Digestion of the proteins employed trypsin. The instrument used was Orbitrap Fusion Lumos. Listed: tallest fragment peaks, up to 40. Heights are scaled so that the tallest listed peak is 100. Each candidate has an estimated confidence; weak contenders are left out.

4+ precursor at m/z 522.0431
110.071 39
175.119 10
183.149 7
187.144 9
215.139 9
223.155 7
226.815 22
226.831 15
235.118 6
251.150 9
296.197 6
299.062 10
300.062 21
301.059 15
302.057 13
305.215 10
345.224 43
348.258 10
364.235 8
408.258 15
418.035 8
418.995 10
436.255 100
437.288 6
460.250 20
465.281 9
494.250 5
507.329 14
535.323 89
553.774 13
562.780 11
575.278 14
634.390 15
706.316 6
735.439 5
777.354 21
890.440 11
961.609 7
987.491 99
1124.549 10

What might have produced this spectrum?
(+304.21)-MVVTLIHPIAMDDGLR
Posterior probability: 0.99
Close rivals: nothing close

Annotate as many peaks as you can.
436.255 [b1], 987.491 [y9], 535.323 [b2], 345.224 [y3], 110.071 [immonium H], 777.354 [y7], 460.250 [y4], 634.390 [b3], 408.258 [a1], 575.278 [y5], 507.329 [a2], 553.774 [y10-18^2+], 562.780 [y10^2+], 890.440 [y8], 175.119 [y1], 1124.549 [y10], 305.215 [tag ion], 251.150 [int IH], 187.144 [int TL-28], 465.281 [int TLIH], 215.139 [int TL], 364.235 [int LIH], 961.609 [b6], 223.155 [int IH-28], 706.316 [y6], 235.118 [int HP], 735.439 [b4], 494.250 [y9^2+]

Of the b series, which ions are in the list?
b1, b2, b3, b4 and b6.

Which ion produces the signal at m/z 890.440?
Assignment for m/z 890.440: y8, i.e. the last 8 residues (IAMDDGLR), charge 1+.